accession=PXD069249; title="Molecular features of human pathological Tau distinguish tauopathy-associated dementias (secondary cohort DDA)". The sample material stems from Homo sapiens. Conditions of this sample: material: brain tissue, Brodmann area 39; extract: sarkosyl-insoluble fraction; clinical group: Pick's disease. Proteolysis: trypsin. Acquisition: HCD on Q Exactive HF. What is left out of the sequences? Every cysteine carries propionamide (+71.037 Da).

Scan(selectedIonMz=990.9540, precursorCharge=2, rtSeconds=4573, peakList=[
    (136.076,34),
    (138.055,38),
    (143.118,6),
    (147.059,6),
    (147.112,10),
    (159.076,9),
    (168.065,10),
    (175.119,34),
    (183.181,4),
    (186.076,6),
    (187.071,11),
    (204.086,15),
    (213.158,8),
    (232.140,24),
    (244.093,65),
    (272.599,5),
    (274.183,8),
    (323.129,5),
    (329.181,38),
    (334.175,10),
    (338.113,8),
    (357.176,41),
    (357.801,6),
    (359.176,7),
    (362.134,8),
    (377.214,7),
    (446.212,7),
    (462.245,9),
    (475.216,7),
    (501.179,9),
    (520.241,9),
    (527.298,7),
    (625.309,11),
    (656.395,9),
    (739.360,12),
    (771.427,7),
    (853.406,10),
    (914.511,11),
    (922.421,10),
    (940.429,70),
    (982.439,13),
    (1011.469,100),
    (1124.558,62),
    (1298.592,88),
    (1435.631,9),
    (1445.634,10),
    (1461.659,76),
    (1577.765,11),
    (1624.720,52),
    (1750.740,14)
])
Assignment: DAGIYYCLASNNYGMVR
Confidence: 0.99
Modifications: only the fixed ones
Monoisotopic mass: 1979.8870 Da
Explained intensity: 75%
Bonds covered: 14 of 16
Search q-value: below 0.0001
Protein match: Contactin-1 (CNTN1, Q12860)
Position in protein: 108-124
Protein's organism: Homo sapiens
Measured neutral mass: 1979.893 Da
Stretches of unproven order: D1-A2, G14-M15
Labelled peaks: 136.076 -> immonium Y, 159.076 -> a2, 175.119 -> y1, 187.071 -> b2, 244.093 -> b3, 274.183 -> y2, 329.181 -> a4, 334.175 -> int(GIY), 357.176 -> b4, 359.176 -> int(CLA), 462.245 -> y4, 501.179 -> int(YYC), 520.241 -> b5, 625.309 -> y5, 739.360 -> y6, 853.406 -> y7, 922.421 -> y8-H2O, 940.429 -> y8, 982.439 -> prec-NH3^2, 1011.469 -> y9, 1124.558 -> y10, 1298.592 -> y11, 1461.659 -> y12, 1624.720 -> y13